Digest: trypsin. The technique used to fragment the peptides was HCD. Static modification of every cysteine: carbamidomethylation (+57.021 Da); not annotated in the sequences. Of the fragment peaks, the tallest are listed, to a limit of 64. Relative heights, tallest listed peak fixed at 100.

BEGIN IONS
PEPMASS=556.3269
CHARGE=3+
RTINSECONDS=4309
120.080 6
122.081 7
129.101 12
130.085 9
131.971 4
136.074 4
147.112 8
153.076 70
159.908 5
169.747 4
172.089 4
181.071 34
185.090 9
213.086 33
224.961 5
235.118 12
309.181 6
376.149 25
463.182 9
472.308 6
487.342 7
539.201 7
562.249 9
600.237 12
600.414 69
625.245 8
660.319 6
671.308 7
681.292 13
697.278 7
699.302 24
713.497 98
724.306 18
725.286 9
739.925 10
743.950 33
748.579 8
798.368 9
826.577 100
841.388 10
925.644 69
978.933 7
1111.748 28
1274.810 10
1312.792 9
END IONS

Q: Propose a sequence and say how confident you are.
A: (+43.01)-HPDYSVVLLLRLAK
Posterior probability: 99%

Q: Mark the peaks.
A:
m/z 129.101: y1-H2O
m/z 130.085: y1-NH3
m/z 136.074: Imm-Y
m/z 147.112: y1
m/z 153.076: a1
m/z 181.071: b1
m/z 185.090: int. PD-CO
m/z 213.086: int. PD
m/z 376.149: int. PDY
m/z 463.182: int. PDYS
m/z 562.249: int. PDYSV
m/z 600.414: y5
m/z 713.497: y6
m/z 724.306: b6-H2O
m/z 743.950: y13++
m/z 826.577: y7
m/z 841.388: b7
m/z 925.644: y8
m/z 1111.748: y10
m/z 1274.810: y11

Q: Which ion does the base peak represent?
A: mz=826.577; ion=y7; description=the last 7 residues (LLLRLAK), charge 1+

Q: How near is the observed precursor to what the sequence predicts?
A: We calculate m/z 556.3262, so the error is +1.3 ppm.

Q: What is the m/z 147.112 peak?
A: The m/z 147.112 peak is y1, meaning the last residue (K), charge 1+.

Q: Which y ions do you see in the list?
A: y1, y5, y6, y7, y8, y10, y11 and y13.